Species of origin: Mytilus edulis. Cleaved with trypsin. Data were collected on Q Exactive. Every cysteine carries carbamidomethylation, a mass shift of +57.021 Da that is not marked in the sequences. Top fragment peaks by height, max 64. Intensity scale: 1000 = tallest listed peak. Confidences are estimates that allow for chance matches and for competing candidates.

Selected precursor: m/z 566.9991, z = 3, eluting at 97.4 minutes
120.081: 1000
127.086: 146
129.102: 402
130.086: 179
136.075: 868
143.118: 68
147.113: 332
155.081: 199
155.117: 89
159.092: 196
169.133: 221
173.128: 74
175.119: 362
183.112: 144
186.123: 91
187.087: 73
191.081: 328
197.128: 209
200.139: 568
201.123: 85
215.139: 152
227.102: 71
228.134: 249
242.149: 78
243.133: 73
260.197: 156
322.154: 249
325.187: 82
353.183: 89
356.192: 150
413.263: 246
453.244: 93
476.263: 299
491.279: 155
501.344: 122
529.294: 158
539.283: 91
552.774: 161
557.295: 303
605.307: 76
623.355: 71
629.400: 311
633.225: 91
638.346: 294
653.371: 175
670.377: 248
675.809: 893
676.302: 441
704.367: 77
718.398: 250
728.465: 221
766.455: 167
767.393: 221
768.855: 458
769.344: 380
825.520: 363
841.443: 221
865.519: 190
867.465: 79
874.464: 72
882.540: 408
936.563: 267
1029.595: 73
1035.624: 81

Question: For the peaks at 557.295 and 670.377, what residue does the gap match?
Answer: The difference is 113.082, which corresponds to leucine or isoleucine (L/I), residue mass 113.084.

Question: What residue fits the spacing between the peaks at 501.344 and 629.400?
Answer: The residue matching the gap of 128.056 is glutamine (Q), residue mass 128.059.

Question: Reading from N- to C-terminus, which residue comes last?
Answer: Lysine, symbol K.

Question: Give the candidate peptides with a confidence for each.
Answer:
1. IGKEEIFGPVQQIIK [0.99]

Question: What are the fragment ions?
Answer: {"y1": 147.113, "y2": 260.197, "y4": 501.344, "y5": 629.400, "y6": 728.465, "y7": 825.520, "y7++": 413.263, "y8": 882.540, "b5": 557.295, "b6": 670.377, "b8": 874.464, "y1-H2O": 129.102, "y1-NH3": 130.086, "y8-NH3": 865.519, "b5-H2O": 539.283, "a2": 143.118, "int(PVQ)": 325.187, "int(VQQ)": 356.192, "int(PVQQ)": 453.244, "F immonium": 120.081}

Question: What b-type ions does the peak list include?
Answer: b5, b6 and b8.

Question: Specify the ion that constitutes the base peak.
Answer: The ion F immonium gives the peak at m/z 120.081; it corresponds to the immonium ion of phenylalanine.

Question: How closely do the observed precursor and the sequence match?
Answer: The calculated m/z comes out at 566.9978, for an error of +2.3 ppm.

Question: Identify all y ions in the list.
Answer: y1, y2, y4, y5, y6, y7 and y8.